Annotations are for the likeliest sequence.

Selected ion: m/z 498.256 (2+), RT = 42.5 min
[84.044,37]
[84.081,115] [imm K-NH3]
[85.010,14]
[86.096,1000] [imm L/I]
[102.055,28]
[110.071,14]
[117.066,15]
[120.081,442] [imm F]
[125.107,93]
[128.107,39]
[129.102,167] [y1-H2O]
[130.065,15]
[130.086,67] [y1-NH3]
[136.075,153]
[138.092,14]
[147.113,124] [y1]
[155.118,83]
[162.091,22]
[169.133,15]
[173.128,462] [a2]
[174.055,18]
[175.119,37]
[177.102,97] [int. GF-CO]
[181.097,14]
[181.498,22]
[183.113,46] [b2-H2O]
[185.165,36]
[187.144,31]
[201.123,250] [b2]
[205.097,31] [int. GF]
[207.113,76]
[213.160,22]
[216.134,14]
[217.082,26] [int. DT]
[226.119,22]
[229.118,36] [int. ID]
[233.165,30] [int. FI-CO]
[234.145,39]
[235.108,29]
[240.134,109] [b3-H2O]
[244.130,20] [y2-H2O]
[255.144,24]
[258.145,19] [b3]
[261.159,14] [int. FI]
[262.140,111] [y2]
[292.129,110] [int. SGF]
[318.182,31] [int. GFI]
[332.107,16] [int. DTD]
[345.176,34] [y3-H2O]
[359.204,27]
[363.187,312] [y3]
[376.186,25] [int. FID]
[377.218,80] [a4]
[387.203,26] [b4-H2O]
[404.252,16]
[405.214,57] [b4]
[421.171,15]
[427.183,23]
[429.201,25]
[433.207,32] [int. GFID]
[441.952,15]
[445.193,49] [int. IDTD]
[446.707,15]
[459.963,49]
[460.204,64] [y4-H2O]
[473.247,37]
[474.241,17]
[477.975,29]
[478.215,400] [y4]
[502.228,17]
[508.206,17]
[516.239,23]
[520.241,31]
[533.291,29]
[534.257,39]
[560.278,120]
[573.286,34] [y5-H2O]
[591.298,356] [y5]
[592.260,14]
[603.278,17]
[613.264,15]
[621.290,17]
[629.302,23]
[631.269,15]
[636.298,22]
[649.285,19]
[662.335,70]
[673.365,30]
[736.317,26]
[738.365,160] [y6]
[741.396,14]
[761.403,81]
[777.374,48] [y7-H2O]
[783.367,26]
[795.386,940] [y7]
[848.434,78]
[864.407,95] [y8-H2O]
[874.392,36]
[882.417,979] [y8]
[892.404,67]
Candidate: LSGFIDTDK (prob. 99%)
Explained intensity: 77% | Protein: SLH domain-containing protein (KIW84_012805, A0A9D5BIE7) | Species: Pisum sativum | Order taken from the database: none

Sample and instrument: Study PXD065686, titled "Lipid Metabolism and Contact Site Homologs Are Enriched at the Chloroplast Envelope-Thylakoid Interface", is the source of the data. Organism: Lathyrus oleraceus. The sample: material: chloroplast membrane fraction; extract: sucrose gradient membrane fraction, in-gel tryptic digest. The protease used was trypsin. Acquired on Orbitrap Eclipse.